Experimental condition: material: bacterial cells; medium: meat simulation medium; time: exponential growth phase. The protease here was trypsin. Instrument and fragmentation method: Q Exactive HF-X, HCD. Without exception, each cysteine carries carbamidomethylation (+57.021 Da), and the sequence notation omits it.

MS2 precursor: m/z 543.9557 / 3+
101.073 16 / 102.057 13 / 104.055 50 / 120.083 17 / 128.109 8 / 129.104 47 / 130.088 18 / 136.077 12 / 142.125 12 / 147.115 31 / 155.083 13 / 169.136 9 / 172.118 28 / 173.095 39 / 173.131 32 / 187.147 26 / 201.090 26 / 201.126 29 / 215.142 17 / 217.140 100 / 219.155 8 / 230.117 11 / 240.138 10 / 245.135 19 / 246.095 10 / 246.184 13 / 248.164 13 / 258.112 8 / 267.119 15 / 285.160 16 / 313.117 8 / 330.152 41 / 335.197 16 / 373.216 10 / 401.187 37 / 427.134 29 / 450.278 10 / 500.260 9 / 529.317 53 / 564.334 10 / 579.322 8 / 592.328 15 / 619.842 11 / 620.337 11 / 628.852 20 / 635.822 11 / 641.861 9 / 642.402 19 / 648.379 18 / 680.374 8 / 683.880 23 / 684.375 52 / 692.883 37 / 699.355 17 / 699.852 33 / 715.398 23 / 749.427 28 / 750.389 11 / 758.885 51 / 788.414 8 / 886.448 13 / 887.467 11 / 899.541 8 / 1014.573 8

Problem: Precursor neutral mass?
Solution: By the relation M = (m/z − 1.00728) × 3, M is 1628.845 Da.

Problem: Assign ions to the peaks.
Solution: y_13(2+) = 758.885 | immonium M = 104.055 | y_1-H2O = 129.104 | y_12-NH3(2+) = 699.852 | y_1 = 147.115 | a_2 = 187.147 | y_1-NH3 = 130.088 | y_12-H2O(2+) = 699.355 | b_2 = 215.142 | y_3 = 335.197 | immonium Q = 101.073 | y_2 = 248.164 | y_11-NH3(2+) = 635.822 | y_5 = 579.322 | y_6 = 680.374

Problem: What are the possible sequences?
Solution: ITQQNHDLTMLSTK, high

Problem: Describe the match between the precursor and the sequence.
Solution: The expected m/z is 543.9470, making the error +16.0 ppm.

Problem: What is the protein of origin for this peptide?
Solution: Exodeoxyribonuclease 7 large subunit (xseA, A0AAW9K1D2, Carnobacterium maltaromaticum), residues 331 to 344.

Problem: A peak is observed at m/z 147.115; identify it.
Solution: It is y_1 at m/z 147.115: the last residue (K), charge 1+.

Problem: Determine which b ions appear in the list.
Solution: b2.